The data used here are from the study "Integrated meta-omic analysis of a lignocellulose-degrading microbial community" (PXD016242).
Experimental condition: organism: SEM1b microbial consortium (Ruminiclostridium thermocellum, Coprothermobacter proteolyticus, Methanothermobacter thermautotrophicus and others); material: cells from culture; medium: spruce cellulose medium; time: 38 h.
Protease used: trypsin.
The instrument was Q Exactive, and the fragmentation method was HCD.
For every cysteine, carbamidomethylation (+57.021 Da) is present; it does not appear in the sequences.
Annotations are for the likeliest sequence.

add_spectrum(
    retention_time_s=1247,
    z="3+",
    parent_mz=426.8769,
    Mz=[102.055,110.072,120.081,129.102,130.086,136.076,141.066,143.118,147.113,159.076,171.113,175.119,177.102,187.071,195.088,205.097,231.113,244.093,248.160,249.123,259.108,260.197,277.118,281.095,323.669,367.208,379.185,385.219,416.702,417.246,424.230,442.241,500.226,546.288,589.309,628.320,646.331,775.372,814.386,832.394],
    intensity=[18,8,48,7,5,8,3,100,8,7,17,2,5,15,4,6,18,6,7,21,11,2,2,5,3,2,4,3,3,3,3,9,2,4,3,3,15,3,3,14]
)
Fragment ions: Imm-E (102.055), Imm-H (110.072), Imm-F (120.081), y1-H2O (129.102), y1-NH3 (130.086), a2 (143.118), y1 (147.113), internal-GE-CO (159.076), b2 (171.113), internal-FG-CO (177.102), internal-GE (187.071), internal-GH (195.088), internal-FG (205.097), internal-GEG (244.093), y2 (248.160), internal-EF-CO (249.123), internal-EF-H2O (259.108), internal-EF (277.118), y6(2+) (323.669), y3-H2O (367.208), y7-H2O(2+) (379.185), y3 (385.219), y8(2+) (416.702), y4-H2O (424.230), y4 (442.241), y5 (589.309), y6-H2O (628.320), y6 (646.331), y7 (775.372), y8-H2O (814.386), y8 (832.394)
Likeliest peptide: GIEFGEGFGHTK (confidence 0.99)
Chemical formula: C58H83N15O18; Bonds covered: 9 of 11; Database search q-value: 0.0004; From protein: Chorismate synthase (aroC, A3DDD8); Organism: Acetivibrio thermocellus; Precursor neutral mass: 1277.609 Da